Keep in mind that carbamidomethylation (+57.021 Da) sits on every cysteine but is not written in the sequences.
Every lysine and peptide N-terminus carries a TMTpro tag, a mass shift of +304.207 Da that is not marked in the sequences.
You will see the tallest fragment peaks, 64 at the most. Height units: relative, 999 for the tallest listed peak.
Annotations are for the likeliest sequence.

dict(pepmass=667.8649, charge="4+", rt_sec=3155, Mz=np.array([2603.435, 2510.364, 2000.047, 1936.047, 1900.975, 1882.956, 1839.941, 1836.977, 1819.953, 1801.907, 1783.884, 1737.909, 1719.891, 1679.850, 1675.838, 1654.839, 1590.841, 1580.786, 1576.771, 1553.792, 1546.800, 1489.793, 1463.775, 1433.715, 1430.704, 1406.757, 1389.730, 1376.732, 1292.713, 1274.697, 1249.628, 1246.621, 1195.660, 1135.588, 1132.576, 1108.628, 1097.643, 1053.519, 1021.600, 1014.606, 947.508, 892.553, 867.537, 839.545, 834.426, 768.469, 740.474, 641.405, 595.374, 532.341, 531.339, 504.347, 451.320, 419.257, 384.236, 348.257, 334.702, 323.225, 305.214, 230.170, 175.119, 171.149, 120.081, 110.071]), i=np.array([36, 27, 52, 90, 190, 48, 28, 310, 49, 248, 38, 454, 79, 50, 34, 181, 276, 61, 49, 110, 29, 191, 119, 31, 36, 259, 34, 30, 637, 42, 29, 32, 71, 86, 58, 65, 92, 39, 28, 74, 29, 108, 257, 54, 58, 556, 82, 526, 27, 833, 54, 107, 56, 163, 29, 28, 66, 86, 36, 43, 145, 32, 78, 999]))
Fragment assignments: 175.119 (y1+ +R) | 892.553 (y5+) | 1021.600 (y6+ +E) | 1108.628 (y7+ +S) | 1195.660 (y8+ +S) | 1292.713 (y9+ +P) | 1406.757 (y10+ +N) | 1553.792 (y11+ +M(ox)) | 1654.839 (y12+ +T) | 1801.907 (y13+ +F) | 1900.975 (y14+ +V) | 2000.047 (y15+ +V) | 419.257 (b1+ +N) | 532.341 (b2+ +L) | 768.469 (b4+ +HV) | 867.537 (b5+ +V) | 1014.606 (b6+ +F) | 1376.732 (b9+ +TM(ox)N) | 1274.697 (y9-H2O+) | 1389.730 (y10-NH3+) | 1489.793 (y11-CH4SO+) | 1590.841 (y12-CH4SO+) | 1737.909 (y13-CH4SO+) | 1783.884 (y13-H2O+) | 1836.977 (y14-CH4SO+) | 1882.956 (y14-H2O+) | 1936.047 (y15-CH4SO+) | 1097.643 (b7-H2O+) | 504.347 (a2+) | 641.405 (a3+) | 740.474 (a4+) | 839.545 (a5+) | 110.071 (imm H) | 120.081 (imm F) | 305.214 (cleaved tag)
Possible sequences:
1. NLHVVFTM(ox)NPSSEGLKDR 0.99
Calculated monoisotopic mass: 2667.4300 Da | Mass error: +0.2 ppm | Share of listed intensity explained: 84% | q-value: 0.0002 | Neutral mass: 2667.430 Da | Order taken from the database: G14-D17

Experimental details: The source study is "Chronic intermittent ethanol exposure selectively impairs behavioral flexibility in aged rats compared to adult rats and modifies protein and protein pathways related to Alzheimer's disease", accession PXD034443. Species of origin: Rattus norvegicus. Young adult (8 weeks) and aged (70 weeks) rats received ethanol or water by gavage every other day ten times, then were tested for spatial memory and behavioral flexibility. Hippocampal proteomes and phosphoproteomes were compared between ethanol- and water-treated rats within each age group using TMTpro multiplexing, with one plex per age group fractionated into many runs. Sample conditions: material: hippocampus; time: aged (70 weeks old at start); tmt mix: ethanol gavage and water gavage rats; fraction: 11. Enzyme used for proteolysis: trypsin. Spectrometer: Q Exactive HF.